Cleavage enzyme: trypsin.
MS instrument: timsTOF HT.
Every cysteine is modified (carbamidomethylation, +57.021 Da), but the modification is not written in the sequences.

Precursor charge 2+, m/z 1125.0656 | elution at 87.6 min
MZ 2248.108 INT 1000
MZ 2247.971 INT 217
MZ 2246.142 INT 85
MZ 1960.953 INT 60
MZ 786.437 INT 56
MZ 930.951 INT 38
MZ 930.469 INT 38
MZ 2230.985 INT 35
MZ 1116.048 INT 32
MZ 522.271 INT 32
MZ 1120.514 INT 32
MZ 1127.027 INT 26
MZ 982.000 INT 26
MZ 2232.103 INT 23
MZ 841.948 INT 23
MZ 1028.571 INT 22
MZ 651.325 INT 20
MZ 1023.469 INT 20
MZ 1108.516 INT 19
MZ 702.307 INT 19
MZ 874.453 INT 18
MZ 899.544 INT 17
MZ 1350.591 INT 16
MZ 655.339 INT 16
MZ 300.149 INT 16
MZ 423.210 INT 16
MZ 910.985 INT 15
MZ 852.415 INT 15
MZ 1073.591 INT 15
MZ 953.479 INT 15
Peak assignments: 522.271: y4 | 655.339: b6-H2O | 786.437: b7 | 930.469: y18++ | 1028.571: b9 | 1116.048: prec-H2O++ | 1350.591: y13
Call: FLEPSVLLEGGAEADAQAFER, highly likely
Chemical formula: C100H153N25O34
Bonds covered: 5 of 20